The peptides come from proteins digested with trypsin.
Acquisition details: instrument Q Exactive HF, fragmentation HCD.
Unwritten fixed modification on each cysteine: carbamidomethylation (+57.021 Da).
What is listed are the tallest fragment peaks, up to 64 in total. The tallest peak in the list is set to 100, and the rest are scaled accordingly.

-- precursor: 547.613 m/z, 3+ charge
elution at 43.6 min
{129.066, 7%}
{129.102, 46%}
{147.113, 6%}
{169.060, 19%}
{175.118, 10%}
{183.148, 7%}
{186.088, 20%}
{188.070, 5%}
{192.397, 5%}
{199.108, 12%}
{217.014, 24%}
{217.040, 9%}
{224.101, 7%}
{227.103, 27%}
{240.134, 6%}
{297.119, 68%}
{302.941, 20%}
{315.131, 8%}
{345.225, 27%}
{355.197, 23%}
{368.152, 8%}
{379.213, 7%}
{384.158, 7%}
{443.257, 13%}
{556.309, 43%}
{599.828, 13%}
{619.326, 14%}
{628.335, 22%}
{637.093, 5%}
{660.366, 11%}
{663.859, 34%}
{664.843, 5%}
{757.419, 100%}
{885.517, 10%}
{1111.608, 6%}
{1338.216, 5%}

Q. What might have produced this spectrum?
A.
* EGQAGSPEKPLSDLGR | high

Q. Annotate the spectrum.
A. 757.419 -> y(7); 297.119 -> b(3)-H2O; 556.309 -> y(10)²⁺; 663.859 -> y(13)²⁺; 227.103 -> internal PE; 345.225 -> y(3); 355.197 -> internal PEK; 628.335 -> y(12)²⁺; 186.088 -> internal GQ; 169.060 -> b(2)-H2O; 619.326 -> y(12)-H2O²⁺; 443.257 -> y(8)²⁺; 599.828 -> y(11)²⁺; 199.108 -> internal PE-CO; 660.366 -> y(6); 175.118 -> y(1); 885.517 -> y(8); 315.131 -> b(3); 368.152 -> b(4)-H2O; 129.066 -> internal AG; 379.213 -> y(7)²⁺; 1111.608 -> y(10)

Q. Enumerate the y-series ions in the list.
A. y1, y3, y6, y7, y8, y10, y11, y12 and y13.

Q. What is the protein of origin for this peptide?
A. Histone acetyltransferase KAT6A (KAT6A, Q92794), residues 673 to 688; the same sequence is also encoded elsewhere (other genes: 1).